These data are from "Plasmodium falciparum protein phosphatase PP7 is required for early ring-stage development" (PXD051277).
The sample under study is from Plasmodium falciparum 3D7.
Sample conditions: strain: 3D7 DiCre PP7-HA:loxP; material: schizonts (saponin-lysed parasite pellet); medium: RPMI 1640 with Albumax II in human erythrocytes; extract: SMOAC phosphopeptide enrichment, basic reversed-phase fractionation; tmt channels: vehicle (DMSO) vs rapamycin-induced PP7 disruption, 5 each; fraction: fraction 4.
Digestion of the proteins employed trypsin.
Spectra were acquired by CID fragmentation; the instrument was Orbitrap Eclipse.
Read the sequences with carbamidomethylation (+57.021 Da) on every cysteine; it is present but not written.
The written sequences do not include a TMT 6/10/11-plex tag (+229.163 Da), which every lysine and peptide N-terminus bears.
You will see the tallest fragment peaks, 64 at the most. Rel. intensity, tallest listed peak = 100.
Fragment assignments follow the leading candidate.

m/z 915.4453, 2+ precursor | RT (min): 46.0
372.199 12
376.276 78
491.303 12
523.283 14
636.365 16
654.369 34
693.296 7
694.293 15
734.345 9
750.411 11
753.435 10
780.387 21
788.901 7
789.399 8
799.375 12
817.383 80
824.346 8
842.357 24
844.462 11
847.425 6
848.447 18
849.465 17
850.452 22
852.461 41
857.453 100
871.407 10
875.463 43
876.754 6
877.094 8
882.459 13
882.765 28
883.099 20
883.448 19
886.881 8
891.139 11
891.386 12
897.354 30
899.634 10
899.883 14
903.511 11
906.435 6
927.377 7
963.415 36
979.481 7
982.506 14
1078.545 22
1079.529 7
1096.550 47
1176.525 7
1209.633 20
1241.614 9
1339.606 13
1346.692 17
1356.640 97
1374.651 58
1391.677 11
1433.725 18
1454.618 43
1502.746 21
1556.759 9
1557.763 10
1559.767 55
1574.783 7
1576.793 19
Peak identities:
  376.276 y1 +K
  491.303 y2 +D
  654.369 y3 +Y
  753.435 y4 +V
  982.506 y6 +DN
  1096.550 y7 +N
  1209.633 y8 +I
  1346.692 y9 +H
  734.345 b4
  963.415 b6 +ND
  1176.525 b8 +NV
  1454.618 b10 +YD
  849.465 y5-H2O
  850.452 y5-NH3
  1079.529 y7-NH3
  523.283 b3-H3PO4
  636.365 b4-H3PO4
  750.411 b5-H3PO4
  979.481 b7-H3PO4
  1078.545 b8-H3PO4
  1241.614 b9-H3PO4
  1356.640 b10-H3PO4
  906.435 precursor-H2O++
Peptide matches:
* SS[+79.9663]HINDNVYDK, probability 50%
* S[+79.9663]SHINDNVYDK, probability 45%
The site of the modification is ambiguous.
From protein: Serine/threonine-protein phosphatase (PF3D7_1018200, C6S3C9); Position in protein: 1900-1910; Species: Plasmodium falciparum